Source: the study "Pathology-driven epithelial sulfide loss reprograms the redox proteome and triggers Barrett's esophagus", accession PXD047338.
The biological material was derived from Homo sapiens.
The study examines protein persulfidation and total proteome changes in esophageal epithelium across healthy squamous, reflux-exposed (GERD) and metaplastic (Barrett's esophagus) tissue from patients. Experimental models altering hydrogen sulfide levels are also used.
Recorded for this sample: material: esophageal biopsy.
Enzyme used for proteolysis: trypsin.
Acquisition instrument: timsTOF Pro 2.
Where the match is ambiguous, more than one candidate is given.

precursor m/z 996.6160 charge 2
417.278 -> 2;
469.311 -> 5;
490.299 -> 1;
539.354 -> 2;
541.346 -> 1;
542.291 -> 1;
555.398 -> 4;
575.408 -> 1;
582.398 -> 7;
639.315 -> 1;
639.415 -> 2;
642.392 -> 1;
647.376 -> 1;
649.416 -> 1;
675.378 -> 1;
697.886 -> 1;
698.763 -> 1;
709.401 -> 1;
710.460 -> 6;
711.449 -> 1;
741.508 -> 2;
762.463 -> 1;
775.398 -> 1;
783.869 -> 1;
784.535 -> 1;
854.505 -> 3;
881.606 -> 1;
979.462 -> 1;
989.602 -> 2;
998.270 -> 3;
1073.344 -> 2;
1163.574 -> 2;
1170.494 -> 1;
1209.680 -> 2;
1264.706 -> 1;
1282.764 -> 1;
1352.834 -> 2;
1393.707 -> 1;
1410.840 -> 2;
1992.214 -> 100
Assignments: y10^2 = 541.346, y13 +SGG = 1282.764, y15 +GA = 1410.840, y16^2 +L = 762.463, b5 = 469.311, b6 +L = 582.398, b7 +G = 639.415, b8 +A = 710.460, b10 +SG = 854.505, b14 = 1209.680, precursor = 1992.214
Ranking:
  AKVAVLGASGGIGQPLSLLLK, probability 0.90
Molecular formula: C91H162N24O25
Calculated mass: 1991.2143 Da
Cleavages seen: 7 of 20
Source protein: Malate dehydrogenase, mitochondrial (MDH2, P40926)
Protein positions: 25-45
Protein's organism: Homo sapiens
Precursor neutral mass: 1991.217 Da
Order not shown by the fragments: A1-V5, S9-G10, I12-Q14, P15-K21